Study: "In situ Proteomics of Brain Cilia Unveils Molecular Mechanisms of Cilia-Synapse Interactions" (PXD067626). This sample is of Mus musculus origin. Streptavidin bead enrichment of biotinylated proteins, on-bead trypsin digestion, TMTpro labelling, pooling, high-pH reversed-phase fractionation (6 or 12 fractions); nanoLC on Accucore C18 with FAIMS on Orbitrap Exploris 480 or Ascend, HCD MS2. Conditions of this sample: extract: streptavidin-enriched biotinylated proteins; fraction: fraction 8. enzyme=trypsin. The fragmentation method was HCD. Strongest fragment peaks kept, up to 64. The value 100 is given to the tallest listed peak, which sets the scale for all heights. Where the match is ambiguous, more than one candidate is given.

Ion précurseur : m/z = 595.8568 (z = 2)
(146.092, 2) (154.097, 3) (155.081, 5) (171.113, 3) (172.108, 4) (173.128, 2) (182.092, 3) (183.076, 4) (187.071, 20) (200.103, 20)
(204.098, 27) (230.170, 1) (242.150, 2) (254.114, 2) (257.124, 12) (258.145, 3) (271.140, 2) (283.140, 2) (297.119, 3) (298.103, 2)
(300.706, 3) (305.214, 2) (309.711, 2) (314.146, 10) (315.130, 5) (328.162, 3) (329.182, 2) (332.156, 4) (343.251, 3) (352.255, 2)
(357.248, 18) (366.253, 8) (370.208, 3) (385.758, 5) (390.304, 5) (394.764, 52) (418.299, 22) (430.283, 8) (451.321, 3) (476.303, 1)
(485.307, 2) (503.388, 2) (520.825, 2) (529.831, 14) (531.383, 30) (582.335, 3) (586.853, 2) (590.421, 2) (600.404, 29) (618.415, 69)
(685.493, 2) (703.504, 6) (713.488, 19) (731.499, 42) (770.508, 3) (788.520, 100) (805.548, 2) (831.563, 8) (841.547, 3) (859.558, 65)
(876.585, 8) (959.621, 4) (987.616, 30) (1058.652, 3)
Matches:
1) [+304.2071]-LLSLGAQAN | 0.99
Chemical formula: C46[13C]7H92N12[15N]2O16; Monoisotopic mass: 1189.6991 Da; Precursor error: -0.1 ppm; Matched intensity: 77%; Precursor neutral mass: 1189.699 Da; Peptide ends: one end was not made by the enzyme; Order not shown by the fragments: none
Ion assignments: 171.113: internal LG, 172.108: internal AQ-CO, 187.071: y2-NH3, 200.103: internal AQ, 204.098: y2, 242.150: internal LGA, 257.124: internal GAQ, 258.145: internal SLG, 271.140: internal AQA, 305.214: intact tag, 314.146: y3-H2O, 315.130: y3-NH3, 328.162: internal GAQA, 329.182: internal SLGA, 332.156: y3, 370.208: internal LGAQ, 390.304: a1, 418.299: b1, 503.388: a2, 531.383: b2, 586.853: p-H2O++, 590.421: a3, 600.404: b3-H2O, 618.415: b3, 703.504: a4, 713.488: b4-H2O, 731.499: b4, 770.508: b5-H2O, 788.520: b5, 831.563: a6, 841.547: b6-H2O, 859.558: b6, 959.621: a7, 987.616: b7, 1058.652: b8